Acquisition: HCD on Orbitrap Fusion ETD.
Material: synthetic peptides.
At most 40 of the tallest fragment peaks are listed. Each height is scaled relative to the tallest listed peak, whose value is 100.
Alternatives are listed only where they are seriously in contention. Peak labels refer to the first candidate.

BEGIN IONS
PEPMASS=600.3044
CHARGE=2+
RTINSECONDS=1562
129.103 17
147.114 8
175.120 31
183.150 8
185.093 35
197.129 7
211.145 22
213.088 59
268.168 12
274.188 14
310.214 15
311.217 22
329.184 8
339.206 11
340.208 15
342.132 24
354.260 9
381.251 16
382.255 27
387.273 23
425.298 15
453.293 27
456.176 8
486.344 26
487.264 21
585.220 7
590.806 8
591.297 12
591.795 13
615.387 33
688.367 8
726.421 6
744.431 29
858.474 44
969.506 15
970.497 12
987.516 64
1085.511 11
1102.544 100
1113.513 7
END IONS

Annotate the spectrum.
175.120 is y_1 | 185.093 is a_2 | 213.088 is b_2 | 274.188 is y_2 | 342.132 is b_3 | 387.273 is y_3 | 456.176 is b_4 | 486.344 is y_4 | 585.220 is b_5 | 591.297 is parent-H2O^2+ | 591.795 is parent-NH3^2+ | 615.387 is y_5 | 726.421 is y_6-H2O | 744.431 is y_6 | 858.474 is y_7 | 969.506 is y_8-H2O | 970.497 is y_8-NH3 | 987.516 is y_8 | 1085.511 is y_9-NH3 | 1102.544 is y_9

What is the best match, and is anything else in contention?
1. PDENEEVIVR, secure

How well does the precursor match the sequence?
The calculated value is m/z 600.2988, and the resulting error is +9.4 ppm.

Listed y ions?
y1, y2, y3, y4, y5, y6, y7, y8 and y9.

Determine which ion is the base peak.
The annotation at m/z 1102.544 is y_9, which stands for the last 9 residues (DENEEVIVR), charge 1+.